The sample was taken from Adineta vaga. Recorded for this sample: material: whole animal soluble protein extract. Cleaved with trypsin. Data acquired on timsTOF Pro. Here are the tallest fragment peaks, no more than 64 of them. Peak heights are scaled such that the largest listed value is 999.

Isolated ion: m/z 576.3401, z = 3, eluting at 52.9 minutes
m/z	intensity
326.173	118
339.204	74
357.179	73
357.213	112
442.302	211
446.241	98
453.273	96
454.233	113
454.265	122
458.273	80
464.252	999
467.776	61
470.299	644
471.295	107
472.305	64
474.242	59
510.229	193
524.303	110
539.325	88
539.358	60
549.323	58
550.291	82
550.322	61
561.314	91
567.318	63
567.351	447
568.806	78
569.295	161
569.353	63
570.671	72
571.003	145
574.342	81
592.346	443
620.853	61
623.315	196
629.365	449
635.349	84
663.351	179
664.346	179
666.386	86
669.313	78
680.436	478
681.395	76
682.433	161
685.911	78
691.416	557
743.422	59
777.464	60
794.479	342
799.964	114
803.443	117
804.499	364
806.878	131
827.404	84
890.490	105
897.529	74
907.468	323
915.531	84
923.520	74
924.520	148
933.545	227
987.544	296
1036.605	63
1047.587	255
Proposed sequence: KLDIPINEIVKPGYK, 99%
Modified residues: none | Formula: C81H135N19O22 | Monoisotopic mass: 1726.0029 Da | Precursor error: -2.6 ppm | Intensity explained: 66% | Bonds covered: 11 of 14 | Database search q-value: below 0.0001 | Measured neutral mass: 1725.998 Da | Order taken from the database: P12-K15
Annotation: int DIP 326.173; b3-H2O 339.204; int INE 357.179; b3 357.213; a4 442.302; y4-H2O 446.241; b4-NH3 453.273; int PINE 454.233; y8-H2O^2+ 458.273; y4 464.252; b4 470.299; a5 539.358; b5-NH3 550.322; int PINEI 567.318; b5 567.351; p-NH3^3+ 570.671; p-NH3^3+ isotope 571.003; y5 592.346; y11-NH3^2+ 620.853; y11^2+ 629.365; int PINEIV 666.386; b6 680.436; y12^2+ 685.911; y6 691.416; y13^2+ 743.422; b7 794.479; y14^2+ 799.964; y7 804.499; y8-H2O 915.531; b8 923.520; y8 933.545; b9 1036.605; y9 1047.587